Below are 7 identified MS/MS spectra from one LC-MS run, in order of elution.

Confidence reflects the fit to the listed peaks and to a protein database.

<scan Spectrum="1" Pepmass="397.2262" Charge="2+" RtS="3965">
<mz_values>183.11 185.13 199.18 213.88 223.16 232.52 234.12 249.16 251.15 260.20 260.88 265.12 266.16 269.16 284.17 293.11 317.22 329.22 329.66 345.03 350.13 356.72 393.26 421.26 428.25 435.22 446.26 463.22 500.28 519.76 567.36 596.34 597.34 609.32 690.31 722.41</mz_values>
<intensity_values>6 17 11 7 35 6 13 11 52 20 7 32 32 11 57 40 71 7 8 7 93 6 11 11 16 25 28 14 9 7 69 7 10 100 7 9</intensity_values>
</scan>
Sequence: ALYEGIK, firm
Precursor error: -0.4 ppm
Precursor neutral mass: 792.438 Da
Assignments: 185.13 [b2]; 260.20 [y2]; 317.22 [y3]; 350.13 [internal YEG]; 428.25 [y4-H2O]; 446.26 [y4]; 463.22 [internal LYEG]; 609.32 [y5]; 722.41 [y6]

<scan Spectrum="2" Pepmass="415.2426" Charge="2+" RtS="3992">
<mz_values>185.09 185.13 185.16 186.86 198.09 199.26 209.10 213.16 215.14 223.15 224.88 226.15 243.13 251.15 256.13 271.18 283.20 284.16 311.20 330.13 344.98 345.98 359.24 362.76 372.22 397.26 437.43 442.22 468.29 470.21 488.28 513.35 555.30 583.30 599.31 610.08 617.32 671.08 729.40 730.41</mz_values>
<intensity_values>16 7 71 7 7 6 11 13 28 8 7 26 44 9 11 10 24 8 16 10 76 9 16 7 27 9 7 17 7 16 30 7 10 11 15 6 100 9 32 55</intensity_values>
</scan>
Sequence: VLEEALR, good
Precursor error: +0.2 ppm
Precursor neutral mass: 828.471 Da
Assignments: 185.16 [a2]; 213.16 [b2]; 271.18 [y2-NH3]; 330.13 [internal EEA]; 359.24 [y3]; 488.28 [y4]; 599.31 [y5-H2O]; 617.32 [y5]; 730.41 [y6]

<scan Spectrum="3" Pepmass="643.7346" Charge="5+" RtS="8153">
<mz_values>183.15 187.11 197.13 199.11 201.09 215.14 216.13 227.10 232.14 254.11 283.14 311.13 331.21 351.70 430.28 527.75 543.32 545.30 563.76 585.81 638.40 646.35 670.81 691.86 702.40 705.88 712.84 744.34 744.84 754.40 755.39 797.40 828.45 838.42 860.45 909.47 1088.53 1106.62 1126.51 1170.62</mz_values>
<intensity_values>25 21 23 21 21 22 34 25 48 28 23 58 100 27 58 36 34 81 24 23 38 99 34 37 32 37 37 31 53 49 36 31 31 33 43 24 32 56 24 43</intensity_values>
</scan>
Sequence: SKPSTM(+15.99)SLVAHNLPNNPPRWPEVTDVVGR, good
Precursor error: +0.4 ppm
Precursor neutral mass: 3213.637 Da
Assignments: 199.11 [b2-NH3]; 216.13 [b2]; 232.14 [y2]; 331.21 [y3]; 430.28 [y4]; 545.30 [y5]; 646.35 [y6]; 691.86 [b13(2+)]; 705.88 [y12(2+)]; 754.40 [y13(2+)]; 797.40 [b15(2+)]

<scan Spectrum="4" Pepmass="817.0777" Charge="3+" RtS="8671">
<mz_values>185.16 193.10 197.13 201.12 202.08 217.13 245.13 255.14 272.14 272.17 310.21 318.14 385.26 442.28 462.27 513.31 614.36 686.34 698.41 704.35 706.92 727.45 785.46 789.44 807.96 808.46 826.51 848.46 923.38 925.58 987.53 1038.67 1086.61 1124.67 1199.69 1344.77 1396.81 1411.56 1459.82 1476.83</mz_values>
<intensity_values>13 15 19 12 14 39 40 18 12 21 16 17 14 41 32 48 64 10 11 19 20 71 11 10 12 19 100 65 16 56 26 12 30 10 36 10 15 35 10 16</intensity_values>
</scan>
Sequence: VTGSNDYADTANSDIVVITAGLPR, good
Precursor error: -0.8 ppm
Precursor neutral mass: 2448.211 Da
Assignments: 201.12 [b2]; 202.08 [internal SN]; 255.14 [y2-NH3]; 272.17 [y2]; 385.26 [y3]; 442.28 [y4]; 513.31 [y5]; 614.36 [y6]; 727.45 [y7]; 826.51 [y8]; 923.38 [b9]; 925.58 [y9]; 1038.67 [y10]; 1411.56 [b14]

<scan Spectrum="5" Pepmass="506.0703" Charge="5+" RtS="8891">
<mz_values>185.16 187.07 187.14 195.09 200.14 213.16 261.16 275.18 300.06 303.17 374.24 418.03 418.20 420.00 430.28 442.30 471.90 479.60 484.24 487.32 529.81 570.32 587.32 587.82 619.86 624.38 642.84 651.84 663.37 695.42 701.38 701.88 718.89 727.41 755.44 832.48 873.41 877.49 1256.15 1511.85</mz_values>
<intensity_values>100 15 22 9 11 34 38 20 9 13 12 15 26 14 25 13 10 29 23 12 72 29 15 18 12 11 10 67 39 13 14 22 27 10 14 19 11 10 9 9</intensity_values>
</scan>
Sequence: LVFNNGEDALQSVGHIHAHLIGGK, good
Precursor error: +0.5 ppm
Precursor neutral mass: 2525.315 Da
Assignments: 185.16 [a2]; 187.07 [internal GE]; 195.09 [internal GH]; 213.16 [b2]; 261.16 [y3]; 374.24 [y4]; 487.32 [y5]; 570.32 [y11(2+)]; 619.86 [y12(2+)]; 624.38 [y6]; 663.37 [y13(2+)]; 695.42 [y7]; 718.89 [y14-NH3(2+)]; 727.41 [y14(2+)]; 832.48 [y8]

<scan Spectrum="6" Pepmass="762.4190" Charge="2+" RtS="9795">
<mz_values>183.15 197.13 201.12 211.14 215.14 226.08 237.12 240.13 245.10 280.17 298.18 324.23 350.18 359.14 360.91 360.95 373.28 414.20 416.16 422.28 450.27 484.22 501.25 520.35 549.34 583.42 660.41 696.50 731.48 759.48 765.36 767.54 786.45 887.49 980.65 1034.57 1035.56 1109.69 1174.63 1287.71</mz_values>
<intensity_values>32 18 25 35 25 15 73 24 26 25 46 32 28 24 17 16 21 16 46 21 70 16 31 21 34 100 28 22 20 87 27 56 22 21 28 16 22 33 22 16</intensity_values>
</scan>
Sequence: (-17.03)-QKPLPIVPM(+15.99)NGIFA, good
Precursor error: +1.1 ppm
Precursor neutral mass: 1522.823 Da
Assignments: 237.12 [y2]; 240.13 [b2]; 324.23 [internal LPI]; 359.14 [internal PM(+15.99)N]; 416.16 [internal PM(+15.99)NG]; 422.28 [a4]; 450.27 [b4]; 520.35 [internal PLPIV]; 660.41 [b6]; 731.48 [a7]; 759.48 [b7]; 765.36 [y7]; 1174.63 [b11]; 1287.71 [b12]
Apparently also in the isolation window: LTTVENVAIPLILK/2 at m/z 762.47, with 215.14 [b2]; 373.28 [y3]; 583.42 [y5]; 696.50 [y6]; 767.54 [y7]; 980.65 [y9]; 1109.69 [y10]

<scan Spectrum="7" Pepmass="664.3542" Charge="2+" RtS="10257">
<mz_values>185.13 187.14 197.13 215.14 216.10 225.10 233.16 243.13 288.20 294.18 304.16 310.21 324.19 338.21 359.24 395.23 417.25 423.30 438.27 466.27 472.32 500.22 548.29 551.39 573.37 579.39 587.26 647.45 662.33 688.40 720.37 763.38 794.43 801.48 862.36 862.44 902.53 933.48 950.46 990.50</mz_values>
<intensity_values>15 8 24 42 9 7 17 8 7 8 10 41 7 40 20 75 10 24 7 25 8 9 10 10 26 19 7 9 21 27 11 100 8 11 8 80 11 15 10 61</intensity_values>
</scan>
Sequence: (-17.03)-QLIGAVTNMIER, firm
Precursor error: -2.1 ppm
Precursor neutral mass: 1326.694 Da
Assignments: 197.13 [a2]; 215.14 [internal IE-CO]; 216.10 [internal TN]; 243.13 [internal IE]; 304.16 [y2]; 310.21 [a3]; 338.21 [b3]; 395.23 [b4]; 417.25 [y3]; 438.27 [a5]; 466.27 [b5]; 548.29 [y4]; 662.33 [y5]; 763.38 [y6]; 862.44 [y7]; 933.48 [y8]; 990.50 [y9]

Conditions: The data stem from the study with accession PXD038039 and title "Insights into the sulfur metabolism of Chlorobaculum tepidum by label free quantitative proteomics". The origin of the sample is Chlorobaculum tepidum TLS. The sample: material: whole cell lysate; time: 40 hours post incubation. Proteins were cut into peptides with trypsin. Ions fragmented via HCD.